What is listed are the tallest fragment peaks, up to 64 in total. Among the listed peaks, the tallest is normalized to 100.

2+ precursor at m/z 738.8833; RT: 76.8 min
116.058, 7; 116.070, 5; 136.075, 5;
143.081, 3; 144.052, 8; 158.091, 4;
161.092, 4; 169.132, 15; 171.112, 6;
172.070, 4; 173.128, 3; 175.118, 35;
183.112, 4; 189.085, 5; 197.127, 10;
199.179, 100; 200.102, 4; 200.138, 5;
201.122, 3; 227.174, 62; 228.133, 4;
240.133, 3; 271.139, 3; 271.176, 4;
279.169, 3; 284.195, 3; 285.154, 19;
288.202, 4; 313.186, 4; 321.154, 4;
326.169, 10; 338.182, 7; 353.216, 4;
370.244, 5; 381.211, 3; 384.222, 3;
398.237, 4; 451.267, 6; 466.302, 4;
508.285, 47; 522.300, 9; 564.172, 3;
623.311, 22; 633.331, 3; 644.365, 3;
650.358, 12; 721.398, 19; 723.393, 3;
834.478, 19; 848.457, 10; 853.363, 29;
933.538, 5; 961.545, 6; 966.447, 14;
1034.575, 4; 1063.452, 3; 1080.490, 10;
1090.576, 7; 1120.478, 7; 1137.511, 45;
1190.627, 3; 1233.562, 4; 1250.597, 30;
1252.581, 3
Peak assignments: {"y1": 175.118, "y2": 288.202, "y3": 451.267, "y4": 508.285, "y5": 623.311, "y7": 853.363, "y8": 966.447, "y9": 1080.490, "y10": 1137.511, "y11": 1250.597, "b2": 227.174, "y1-NH3": 158.091, "y2-NH3": 271.176, "y10-NH3": 1120.478, "y11-NH3": 1233.562, "a2": 199.179, "internal IG": 171.112, "internal GN": 172.070, "internal NL-CO": 200.138, "internal NL": 228.133, "internal IIG": 284.195, "internal IGN": 285.154, "internal IIGN": 398.237, "Y immonium": 136.075}
Best candidate: LIIGNLDDDGYLR
Assignment confidence: very strong
Not ruled out: none close
Mods: none
Precursor error: -6.7 ppm
Share of listed intensity explained: 67%
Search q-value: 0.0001
From protein: RNA polymerase, sigma-54 (Sigma N) factor (rpoN, A0A0K2G9L8)
Protein positions: 157-169
Organism: Nitrospira moscoviensis
Neutral mass: 1475.752 Da

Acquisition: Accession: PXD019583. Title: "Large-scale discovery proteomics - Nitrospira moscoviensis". Organism of origin: Nitrospira moscoviensis. Conditions of this sample: run type: fraction series; strain: M-1; genome: NZ_CP011801.1; material: cells; medium: NOB mineral salts medium with nitrite; setting: membrane bioreactor, steady state; extract: soluble protein fraction, high pH reversed-phase fractionated; fraction: high pH fraction 4. The digest was prepared with trypsin. The measurements were made on Q Exactive.